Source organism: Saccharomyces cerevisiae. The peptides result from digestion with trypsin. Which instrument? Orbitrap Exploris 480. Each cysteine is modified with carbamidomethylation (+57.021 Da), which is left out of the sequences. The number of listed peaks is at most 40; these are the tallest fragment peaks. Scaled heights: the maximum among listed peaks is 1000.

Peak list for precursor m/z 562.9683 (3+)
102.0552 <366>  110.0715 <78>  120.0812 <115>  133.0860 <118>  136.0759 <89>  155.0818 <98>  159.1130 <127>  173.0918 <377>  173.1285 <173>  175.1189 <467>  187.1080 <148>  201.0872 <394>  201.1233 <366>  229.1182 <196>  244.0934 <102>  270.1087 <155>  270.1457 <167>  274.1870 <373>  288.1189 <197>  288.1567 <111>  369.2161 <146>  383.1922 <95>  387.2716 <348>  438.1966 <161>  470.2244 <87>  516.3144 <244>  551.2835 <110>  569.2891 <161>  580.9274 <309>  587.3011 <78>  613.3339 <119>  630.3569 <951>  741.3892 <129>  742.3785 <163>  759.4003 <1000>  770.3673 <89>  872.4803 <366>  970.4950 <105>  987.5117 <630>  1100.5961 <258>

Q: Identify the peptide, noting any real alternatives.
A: AESLSVLDIENEIVR
Confidence: very strong, 99%

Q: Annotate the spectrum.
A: {"175.1189": "y1", "274.1870": "y2", "387.2716": "y3", "516.3144": "y4", "630.3569": "y5", "759.4003": "y6", "872.4803": "y7", "987.5117": "y8", "1100.5961": "y9", "201.0872": "b2", "288.1189": "b3", "587.3011": "b6", "613.3339": "y5-NH3", "741.3892": "y6-H2O", "742.3785": "y6-NH3", "270.1087": "b3-H2O", "383.1922": "b4-H2O", "470.2244": "b5-H2O", "569.2891": "b6-H2O", "173.0918": "a2", "159.1130": "internal SV-CO", "173.1285": "internal SL-CO", "187.1080": "internal SV", "201.1233": "internal SL", "229.1182": "internal LD", "244.0934": "internal EN", "270.1457": "internal SLS-H2O", "288.1567": "internal SLS", "102.0552": "immonium E"}

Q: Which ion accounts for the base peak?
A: Peak m/z 759.4003 -> y6: the last 6 residues (ENEIVR), charge 1+.